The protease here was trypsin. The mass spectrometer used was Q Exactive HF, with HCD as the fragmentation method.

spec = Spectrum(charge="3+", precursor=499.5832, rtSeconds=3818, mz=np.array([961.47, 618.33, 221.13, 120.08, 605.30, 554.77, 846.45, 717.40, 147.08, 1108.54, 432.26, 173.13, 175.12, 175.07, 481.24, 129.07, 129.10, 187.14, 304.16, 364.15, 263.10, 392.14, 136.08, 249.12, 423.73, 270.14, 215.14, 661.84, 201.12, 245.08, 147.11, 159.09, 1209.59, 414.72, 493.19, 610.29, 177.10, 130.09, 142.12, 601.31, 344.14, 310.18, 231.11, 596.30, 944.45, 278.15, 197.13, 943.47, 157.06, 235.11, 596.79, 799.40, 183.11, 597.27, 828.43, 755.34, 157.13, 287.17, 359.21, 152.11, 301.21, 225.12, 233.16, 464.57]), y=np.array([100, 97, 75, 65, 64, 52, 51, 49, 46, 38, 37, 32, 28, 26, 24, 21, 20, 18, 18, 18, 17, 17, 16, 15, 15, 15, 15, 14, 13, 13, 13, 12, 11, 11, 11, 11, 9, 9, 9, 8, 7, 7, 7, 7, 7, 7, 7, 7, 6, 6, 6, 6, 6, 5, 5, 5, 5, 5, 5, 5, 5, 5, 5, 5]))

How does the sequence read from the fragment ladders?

Neutral precursor mass: 1495.728 Da, from m/z 499.5832 at charge 3+.

y ladder, starting at 19.018 for water plus a proton, read from the C-terminus:
y1 175.12: +156.10 = R
y2 304.16: +129.04 = E
y3 432.26: +128.10 = K
y4 618.33: +186.07 = W
y5 717.40: +99.07 = V
y6 846.45: +129.05 = E
y7 961.47: +115.02 = D
y8 1108.54: +147.07 = F
y9 1209.59: +101.05 = T
Step from the last y ion to MH+: 287.15 = possibly M + R, or T + W

What the steps support is <gap 287.15>TFDEVWKER; they leave the rest open.

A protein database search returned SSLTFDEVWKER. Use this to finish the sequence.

287.15 Da is SSL, whose residues add up to 287.148.
The whole peptide comes to 1495.731 Da, against 1495.728 measured.

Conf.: high, 99%
Matched peaks: y1 at 175.12; y2 at 304.16; y3 at 432.26; y4 at 618.33; y5 at 717.40; y5^2+ at 359.21; y6 at 846.45; y6^2+ at 423.73; y7 at 961.47; y7^2+ at 481.24; y8 at 1108.54; y8^2+ at 554.77; y9 at 1209.59; y9^2+ at 605.30; y10^2+ at 661.84; b2 at 175.07; y4-17 at 601.31; y6-18 at 828.43; y6-18^2+ at 414.72; y7-18 at 943.47; y7-17 at 944.45; b2-18 at 157.06; b3-18 at 270.14; a2 at 147.08; internal-SL-28 at 173.13; internal-SL-18 at 183.11; internal-LT-28 at 187.14; internal-LT-18 at 197.13; internal-SL at 201.12; internal-LT at 215.14; internal-TF-28 at 221.13; internal-TF-18 at 231.11; internal-FD-28 at 235.11; internal-DE at 245.08; internal-TF at 249.12; internal-FD at 263.10; internal-DEV at 344.14; internal-TFD at 364.15; internal-FDE at 392.14; internal-TFDE at 493.19; Imm-F at 120.08; Imm-W at 159.09